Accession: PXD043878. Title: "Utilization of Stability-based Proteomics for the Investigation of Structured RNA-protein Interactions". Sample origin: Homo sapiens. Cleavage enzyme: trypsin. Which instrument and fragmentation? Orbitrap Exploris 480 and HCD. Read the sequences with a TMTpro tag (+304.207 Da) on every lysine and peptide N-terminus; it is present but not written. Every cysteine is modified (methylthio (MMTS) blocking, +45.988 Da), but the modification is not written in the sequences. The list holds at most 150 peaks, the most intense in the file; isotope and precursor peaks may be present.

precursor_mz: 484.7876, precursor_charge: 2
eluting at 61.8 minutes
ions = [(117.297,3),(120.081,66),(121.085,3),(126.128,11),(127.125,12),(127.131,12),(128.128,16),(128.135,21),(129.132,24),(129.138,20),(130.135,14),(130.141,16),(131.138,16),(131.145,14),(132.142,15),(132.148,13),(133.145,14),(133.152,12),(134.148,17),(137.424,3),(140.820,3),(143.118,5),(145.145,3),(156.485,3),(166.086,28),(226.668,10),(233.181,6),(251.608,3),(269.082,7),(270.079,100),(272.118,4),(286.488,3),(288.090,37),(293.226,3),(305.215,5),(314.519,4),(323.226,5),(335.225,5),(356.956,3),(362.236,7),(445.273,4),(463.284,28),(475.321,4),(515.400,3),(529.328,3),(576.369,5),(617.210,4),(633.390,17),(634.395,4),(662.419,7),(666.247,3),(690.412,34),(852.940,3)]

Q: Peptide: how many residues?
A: Peptide length = 7 residues.

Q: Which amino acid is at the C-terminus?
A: Phenylalanine, i.e. F.

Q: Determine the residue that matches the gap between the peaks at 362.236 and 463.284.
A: The spacing comes out at 101.048. That corresponds to threonine (T), residue mass 101.048.

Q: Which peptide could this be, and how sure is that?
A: GTLGGLF 99%

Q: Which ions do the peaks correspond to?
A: 120.081 imm F, 121.085 imm F+i, 126.128 tag reporter, 127.125 tag reporter, 127.131 tag reporter, 128.128 tag reporter, 128.135 tag reporter, 129.132 tag reporter, 129.138 tag reporter, 130.135 tag reporter, 130.141 tag reporter, 131.138 tag reporter, 131.145 tag reporter, 132.142 tag reporter, 132.148 tag reporter, 133.145 tag reporter, 133.152 tag reporter, 134.148 tag reporter, 166.086 y1, 305.215 whole tag, 362.236 b1, 445.273 b2-H2O, 463.284 b2, 576.369 b3, 633.390 b4, 634.395 b4+i, 662.419 a5, 690.412 b5

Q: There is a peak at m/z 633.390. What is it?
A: m/z 633.390 = b4; the first 4 residues (GTLG), charge 1+.